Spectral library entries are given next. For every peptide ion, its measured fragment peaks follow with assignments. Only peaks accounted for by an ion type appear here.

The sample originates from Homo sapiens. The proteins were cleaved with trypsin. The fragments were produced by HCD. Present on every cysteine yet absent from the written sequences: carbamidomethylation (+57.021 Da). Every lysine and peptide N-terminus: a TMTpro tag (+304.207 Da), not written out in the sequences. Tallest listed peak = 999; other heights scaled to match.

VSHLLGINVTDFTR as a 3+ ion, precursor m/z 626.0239
110.071,999 H immonium;
120.081,368 F immonium;
143.118,121 internal LG-CO;
158.092,52 y1-NH3;
171.112,96 internal LG;
175.118,162 y1;
197.103,36 internal SH-CO;
201.123,56 internal VT;
225.098,34 internal SH;
249.123,37 internal FT;
259.140,59 y2-NH3;
276.166,37 y2;
284.196,29 internal LLG;
285.156,48 internal GIN;
305.215,119 cleaved tag;
305.685,115 b3-H2O^2;
314.691,640 b3^2;
371.233,142 b4^2;
376.290,54 a1;
404.284,157 b1;
406.207,27 y3-NH3;
423.234,238 y3;
427.774,27 b5^2;
456.285,73 b6^2;
463.321,31 a2;
473.303,127 b2-H2O;
491.315,573 b2;
600.379,87 a3;
610.364,82 b3-H2O;
628.374,355 b3;
639.302,69 y5;
738.376,52 y6;
835.396,31 y7-NH3;
852.417,134 y7;
965.499,30 y8;
1022.521,146 y9;
1135.606,72 y10
Assignment confidence: 0.99

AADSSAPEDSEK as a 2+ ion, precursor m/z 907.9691
227.102,27 internal PE;
305.215,228 cleaved tag;
342.129,72 internal PED;
348.258,146 a1;
376.252,414 b1;
419.294,33 a2;
447.289,142 b2;
451.321,450 y1;
504.763,26 y6^2;
558.204,30 internal PEDSE;
562.316,655 b3;
580.366,140 y2;
621.349,45 a4;
649.344,158 b4;
667.395,647 y3;
708.385,118 a5;
718.368,143 b5-H2O;
736.379,505 b5;
779.422,150 a6;
782.420,257 y4;
789.405,210 b6-H2O;
807.417,741 b6;
893.452,28 y5-H2O;
898.960,48 parent-H2O^2;
911.457,44 y5;
990.505,84 y6-H2O;
1008.517,999 y6;
1033.514,83 b8;
1079.557,204 y7;
1148.537,260 b9;
1166.581,120 y8;
1235.585,87 b10;
1253.620,304 y9;
1364.612,88 b11;
1368.645,78 y10;
1439.679,81 y11
Assignment confidence: 0.99

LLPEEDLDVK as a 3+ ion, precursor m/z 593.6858
199.108,86 internal PE-CO;
201.123,106 internal DL-CO;
217.082,10 internal ED-CO;
227.066,44 internal ED-H2O;
227.103,168 internal PE;
229.118,64 internal DL;
245.077,36 internal ED;
305.216,70 cleaved tag;
338.134,12 internal PEE-H2O;
344.145,30 internal DLD;
356.109,16 internal EED-H2O;
356.145,98 internal PEE;
374.119,14 internal EED;
390.305,78 a1;
418.300,501 b1;
451.321,665 y1;
471.172,237 internal PEED;
473.185,11 internal EDLD;
503.389,63 a2;
531.384,999 b2;
550.390,306 y2;
584.257,25 internal PEEDL;
647.405,24 y3-H2O;
665.416,310 y3;
699.282,44 internal PEEDLD;
729.485,28 a4;
757.479,195 b4;
778.500,29 y4;
886.522,46 b5;
893.528,19 y5;
983.539,17 b6-H2O;
1001.548,264 b6;
1229.660,26 b8
Assignment confidence: 0.99